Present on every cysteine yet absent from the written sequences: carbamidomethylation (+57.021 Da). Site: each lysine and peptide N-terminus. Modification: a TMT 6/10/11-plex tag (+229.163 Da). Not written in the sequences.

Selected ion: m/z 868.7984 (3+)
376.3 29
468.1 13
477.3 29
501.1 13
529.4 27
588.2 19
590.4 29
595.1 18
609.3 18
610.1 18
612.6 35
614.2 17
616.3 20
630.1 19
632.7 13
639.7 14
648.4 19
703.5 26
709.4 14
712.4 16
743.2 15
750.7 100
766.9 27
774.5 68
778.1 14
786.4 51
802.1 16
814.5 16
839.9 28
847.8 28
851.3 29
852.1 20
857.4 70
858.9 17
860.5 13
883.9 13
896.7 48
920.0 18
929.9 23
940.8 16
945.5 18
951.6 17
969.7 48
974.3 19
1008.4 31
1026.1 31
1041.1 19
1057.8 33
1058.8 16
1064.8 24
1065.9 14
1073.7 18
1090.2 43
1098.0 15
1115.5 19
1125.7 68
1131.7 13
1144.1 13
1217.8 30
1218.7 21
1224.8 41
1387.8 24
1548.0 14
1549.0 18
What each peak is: y1 (376.3), y2 (477.3), y3 (590.4), y4 (703.5), y7 (1057.8), y7^2 (529.4), y8 (1217.8), y11^2 (766.9), b6 (814.5), b7 (945.5), b8 (1073.7), b9^2 (595.1), b11 (1387.8), b12^2 (774.5), b15^2 (951.6), b16^2 (1008.4), b17^2 (1064.8), b18^2 (1115.5), y7+i (1058.8), y8+i (1218.7)
Potential peptides:
* TAVIEAMQDAQCPQELLTK	0.99
Precursor mass error: +1.1 ppm
Cleavages seen: 10 of 18
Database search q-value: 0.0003
Species: Paratrimastix pyriformis
Measured neutral mass: 2603.373 Da
Stretches of unproven order: T1-A6, A10-Q11, P13-E15

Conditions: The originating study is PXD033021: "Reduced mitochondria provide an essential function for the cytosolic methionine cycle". Sample source (organism): Paratrimastix pyriformis. The sample: material: cells; tmt channels: differential centrifugation subcellular fractions (LOPIT). Cleavage enzyme: trypsin. Instrument: Orbitrap Fusion, CID. The fragment scans are low resolution (about ±0.5 m/z).